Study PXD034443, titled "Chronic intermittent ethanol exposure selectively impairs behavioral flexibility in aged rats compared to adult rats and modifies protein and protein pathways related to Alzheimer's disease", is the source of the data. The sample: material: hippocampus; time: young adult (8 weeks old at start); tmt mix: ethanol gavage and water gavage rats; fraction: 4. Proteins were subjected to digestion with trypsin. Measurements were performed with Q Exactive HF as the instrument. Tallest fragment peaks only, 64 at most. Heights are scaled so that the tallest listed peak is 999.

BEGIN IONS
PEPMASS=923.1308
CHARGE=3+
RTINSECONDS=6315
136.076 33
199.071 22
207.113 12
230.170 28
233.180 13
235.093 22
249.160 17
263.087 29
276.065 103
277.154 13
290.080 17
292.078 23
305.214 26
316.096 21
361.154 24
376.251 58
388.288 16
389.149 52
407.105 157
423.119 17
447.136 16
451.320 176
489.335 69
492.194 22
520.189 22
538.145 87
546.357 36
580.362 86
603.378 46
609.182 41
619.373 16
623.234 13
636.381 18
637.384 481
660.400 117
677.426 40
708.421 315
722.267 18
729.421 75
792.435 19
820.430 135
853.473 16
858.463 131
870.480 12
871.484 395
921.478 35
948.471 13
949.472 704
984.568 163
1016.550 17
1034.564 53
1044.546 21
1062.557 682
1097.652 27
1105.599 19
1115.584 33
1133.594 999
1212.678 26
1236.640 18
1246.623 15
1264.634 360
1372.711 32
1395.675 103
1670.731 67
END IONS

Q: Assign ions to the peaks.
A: imm. Y 136.076; internal MM-CO 235.093; internal IY-CO 249.160; internal MM 263.087; internal C(cam)D 276.065; internal IY 277.154; internal C(cam)E 290.080; internal MC(cam) 292.078; tag ion 305.214; b1+ 376.251; internal C(cam)DI 389.149; internal MC(cam)D 407.105; internal MMC(cam) 423.119; y1+ 451.320; b2+ 489.335; internal MC(cam)DI 520.189; internal MMC(cam)D 538.145; b3+ 546.357; y2+ 580.362; b4+ 603.378; y3-H2O+ 619.373; y3+ 637.384; b5+ 660.400; y4+ 708.421; a6+ 792.435; b6+ 820.430; y5-H2O+ 853.473; y5+ 871.484; a7+ 921.478; b7+ 949.472; y6+ 984.568; a8+ 1034.564; b8-H2O+ 1044.546; b8+ 1062.557; y7+ 1097.652; a9+ 1105.599; b9-H2O+ 1115.584; b9+ 1133.594; y8+ 1212.678; a10+ 1236.640; b10-H2O+ 1246.623; b10+ 1264.634; y9+ 1372.711; b11+ 1395.675; b13+ 1670.731

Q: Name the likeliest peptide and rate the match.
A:
1. (tmtpro)-ALGGGC(cam)ELAMMC(cam)DIIYAGEK(tmtpro)	very high, 99%

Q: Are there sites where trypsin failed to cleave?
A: Missed sites: 0.